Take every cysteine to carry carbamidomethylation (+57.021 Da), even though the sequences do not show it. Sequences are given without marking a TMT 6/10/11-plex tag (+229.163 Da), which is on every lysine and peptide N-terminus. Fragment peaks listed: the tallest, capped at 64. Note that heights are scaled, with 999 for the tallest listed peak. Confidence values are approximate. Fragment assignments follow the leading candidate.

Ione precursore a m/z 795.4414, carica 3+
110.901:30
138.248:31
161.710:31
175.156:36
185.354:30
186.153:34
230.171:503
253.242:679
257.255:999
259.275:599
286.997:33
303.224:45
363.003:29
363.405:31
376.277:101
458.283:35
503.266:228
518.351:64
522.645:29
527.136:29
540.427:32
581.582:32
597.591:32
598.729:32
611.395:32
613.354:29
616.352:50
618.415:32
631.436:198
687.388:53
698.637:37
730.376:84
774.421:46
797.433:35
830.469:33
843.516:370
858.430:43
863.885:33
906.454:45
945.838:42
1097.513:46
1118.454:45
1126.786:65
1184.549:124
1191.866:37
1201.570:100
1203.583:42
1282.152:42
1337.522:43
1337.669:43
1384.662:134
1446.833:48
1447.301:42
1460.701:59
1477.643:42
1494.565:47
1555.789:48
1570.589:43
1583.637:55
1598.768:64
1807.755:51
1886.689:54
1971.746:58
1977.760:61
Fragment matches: 376.277 -> y(1) +K | 518.351 -> y(3) +AA | 631.436 -> y(4) +L | 843.516 -> y(6) +PD | 503.266 -> b(3) +TGD | 616.352 -> b(4) +I | 687.388 -> b(5) +A | 774.421 -> b(6) +S | 1097.513 -> b(8) +CY | 1184.549 -> b(9) +S | 797.433 -> y(10)-NH3(2+) | 303.224 -> a(1) | 230.171 -> intact tag
Best candidate: TGDIASCYSKPDLAAK
P(correct): 99%
Could also be: none close
Explained intensity: 30%; Cleavages seen: 10 of 15; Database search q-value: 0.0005; Protein match: UDP-glucose 4-epimerase (MGAL_10B002216, A0A8B6EYS4); Protein's organism: Mytilus galloprovincialis

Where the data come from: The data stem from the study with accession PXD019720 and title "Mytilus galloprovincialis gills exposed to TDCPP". Species: Mytilus galloprovincialis. Gill proteins extracted in urea/thiourea/CHAPS, pooled (4 gills), acetone-precipitated, reduced, alkylated, trypsin-digested, TMT6plex-labelled, high-pH reversed-phase fractionated (8 fractions); nanoLC-MS/MS on an LTQ Orbitrap Elite. Recorded for this sample: run type: fraction series; material: gills; mixed conditions: control, solvent control (acetone) and TDCPP 10 µg/L at 7 and 28 days; extract: high pH reversed-phase peptide fraction; fraction: fraction 5. The enzyme used for digestion was trypsin. These spectra were measured on LTQ Orbitrap Elite.